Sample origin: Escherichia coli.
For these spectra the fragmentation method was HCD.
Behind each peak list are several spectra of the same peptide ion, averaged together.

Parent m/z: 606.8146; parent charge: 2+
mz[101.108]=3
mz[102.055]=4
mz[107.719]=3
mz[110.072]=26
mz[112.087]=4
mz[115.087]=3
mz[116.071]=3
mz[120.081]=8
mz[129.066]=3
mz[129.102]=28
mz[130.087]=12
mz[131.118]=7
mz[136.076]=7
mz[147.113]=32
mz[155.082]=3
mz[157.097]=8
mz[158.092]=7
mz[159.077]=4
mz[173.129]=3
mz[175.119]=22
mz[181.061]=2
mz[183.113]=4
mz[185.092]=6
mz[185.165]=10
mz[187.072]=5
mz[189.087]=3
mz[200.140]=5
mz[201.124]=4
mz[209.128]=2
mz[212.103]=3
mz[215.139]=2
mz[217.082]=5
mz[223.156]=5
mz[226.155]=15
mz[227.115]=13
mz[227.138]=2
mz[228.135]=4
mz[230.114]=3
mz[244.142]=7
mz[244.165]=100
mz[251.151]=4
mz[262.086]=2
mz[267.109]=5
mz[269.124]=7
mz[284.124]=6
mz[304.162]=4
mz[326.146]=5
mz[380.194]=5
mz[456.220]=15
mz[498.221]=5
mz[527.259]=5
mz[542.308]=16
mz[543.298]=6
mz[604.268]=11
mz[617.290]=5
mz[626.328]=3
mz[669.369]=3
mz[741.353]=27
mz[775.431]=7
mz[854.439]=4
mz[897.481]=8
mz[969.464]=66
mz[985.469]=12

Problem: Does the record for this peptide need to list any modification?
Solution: None.

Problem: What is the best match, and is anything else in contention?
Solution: SRPDAVDLDPK
Assignment confidence: very high

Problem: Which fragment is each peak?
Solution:
- y1 +K, 147.11
- y2 +P, 244.17
- b2 +SR, 244.14
- b4 +PD, 456.22
- b5 +A, 527.26
- b6 +V, 626.33
- b7 +D, 741.35
- b8 +L, 854.44
- b9 +D, 969.46
- y1-H2O, 129.10
- y1-NH3, 130.09
- y2-H2O, 226.16
- y2-NH3, 227.14
- b2-NH3, 227.12
- int. DA-CO, 159.08
- int. DA, 187.07
- int. PDA, 284.12
- int. PDAVD, 498.22
- imm K, 101.11
- imm R-NH3, 112.09

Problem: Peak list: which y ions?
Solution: y1 and y2.

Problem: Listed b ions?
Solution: b2, b4, b5, b6, b7, b8 and b9.